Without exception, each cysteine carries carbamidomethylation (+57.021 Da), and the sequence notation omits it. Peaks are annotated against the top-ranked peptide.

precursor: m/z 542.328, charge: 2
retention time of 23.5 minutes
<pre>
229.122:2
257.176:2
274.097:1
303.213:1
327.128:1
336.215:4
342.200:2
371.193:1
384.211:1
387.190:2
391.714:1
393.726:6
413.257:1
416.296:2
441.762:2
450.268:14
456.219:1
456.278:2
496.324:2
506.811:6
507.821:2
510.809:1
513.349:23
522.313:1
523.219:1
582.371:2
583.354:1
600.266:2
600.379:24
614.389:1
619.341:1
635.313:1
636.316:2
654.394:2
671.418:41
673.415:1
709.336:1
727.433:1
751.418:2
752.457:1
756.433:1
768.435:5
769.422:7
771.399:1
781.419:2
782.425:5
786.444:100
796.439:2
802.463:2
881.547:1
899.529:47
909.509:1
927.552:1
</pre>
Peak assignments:
- y2 +KR, 303.213
- y3 +L, 416.296
- y4 +P, 513.349
- y5 +S, 600.379
- y6 +A, 671.418
- y6^2, 336.215
- y7 +D, 786.444
- y7^2, 393.726
- y8 +I, 899.529
- y8^2, 450.268
- y9^2 +L, 506.811
- y4-NH3, 496.324
- y5-H2O, 582.371
- y5-NH3, 583.354
- y6-NH3, 654.394
- y7-H2O, 768.435
- y7-NH3, 769.422
- int. LID, 342.200
Best match: ALIDASPLKR - 0.99
Modified residues: none; Elemental formula: C48H86N14O14; Monoisotopic mass: 1082.6448 Da; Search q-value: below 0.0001

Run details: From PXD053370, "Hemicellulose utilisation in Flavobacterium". In terms of species, the sample is from Flavobacterium sp. F52. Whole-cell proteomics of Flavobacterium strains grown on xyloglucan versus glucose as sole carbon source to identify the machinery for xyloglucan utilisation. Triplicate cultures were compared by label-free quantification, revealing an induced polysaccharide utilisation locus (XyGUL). The sample: strain: DSM2064 (UW101); material: whole cells; medium: minimal A medium with xyloglucan. The digesting enzyme was trypsin. Note that the instrument was Orbitrap Fusion.